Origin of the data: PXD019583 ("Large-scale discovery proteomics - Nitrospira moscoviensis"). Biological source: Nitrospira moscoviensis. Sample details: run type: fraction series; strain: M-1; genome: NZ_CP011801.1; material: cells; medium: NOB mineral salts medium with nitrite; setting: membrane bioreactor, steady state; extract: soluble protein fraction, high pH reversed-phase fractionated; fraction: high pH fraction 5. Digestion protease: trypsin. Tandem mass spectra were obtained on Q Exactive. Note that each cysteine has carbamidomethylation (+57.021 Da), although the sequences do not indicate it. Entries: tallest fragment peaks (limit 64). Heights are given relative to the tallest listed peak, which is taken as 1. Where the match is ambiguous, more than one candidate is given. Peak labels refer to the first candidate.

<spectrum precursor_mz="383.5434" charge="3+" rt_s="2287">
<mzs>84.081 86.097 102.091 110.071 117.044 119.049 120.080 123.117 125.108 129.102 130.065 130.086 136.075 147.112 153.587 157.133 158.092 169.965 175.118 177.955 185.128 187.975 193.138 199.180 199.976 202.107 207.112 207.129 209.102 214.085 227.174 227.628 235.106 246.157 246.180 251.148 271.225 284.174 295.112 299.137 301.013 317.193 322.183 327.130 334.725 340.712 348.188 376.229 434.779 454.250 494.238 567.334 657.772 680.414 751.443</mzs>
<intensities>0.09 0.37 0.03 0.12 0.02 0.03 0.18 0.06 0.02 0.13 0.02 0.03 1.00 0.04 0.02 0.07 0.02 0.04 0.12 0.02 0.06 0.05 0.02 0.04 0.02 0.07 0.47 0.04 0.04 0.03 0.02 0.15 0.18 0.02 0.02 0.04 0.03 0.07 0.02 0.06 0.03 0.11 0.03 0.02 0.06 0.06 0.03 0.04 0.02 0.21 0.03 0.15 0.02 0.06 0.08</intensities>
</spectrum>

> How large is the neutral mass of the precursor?
1147.608 Da [(m/z − 1.00728) × 3].

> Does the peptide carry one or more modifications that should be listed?
No modification to report.

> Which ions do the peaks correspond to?
86.10 [imm L/I], 110.07 [imm H], 136.08 [imm Y], 157.13 [int. AI-28], 158.09 [y1-17], 175.12 [y1], 185.13 [int. AI], 199.18 [int. IL-28], 207.11 [a2], 209.10 [int. HA], 227.17 [int. IL], 227.63 [y4(2+)], 235.11 [b2], 246.16 [y2], 251.15 [int. LH], 284.17 [y5(2+)], 299.14 [int. YY-28], 317.19 [y3], 322.18 [int. LHA], 327.13 [int. YY], 340.71 [y6(2+)], 348.19 [int. YAI], 376.23 [y7(2+)], 454.25 [y4], 567.33 [y5], 680.41 [y6], 751.44 [y7]

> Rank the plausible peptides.
AYYAILHAAR
Conf.: high
Could also be: none

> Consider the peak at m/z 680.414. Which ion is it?
The signal at m/z 680.414 corresponds to y6, namely the last 6 residues (ILHAAR), charge 1+.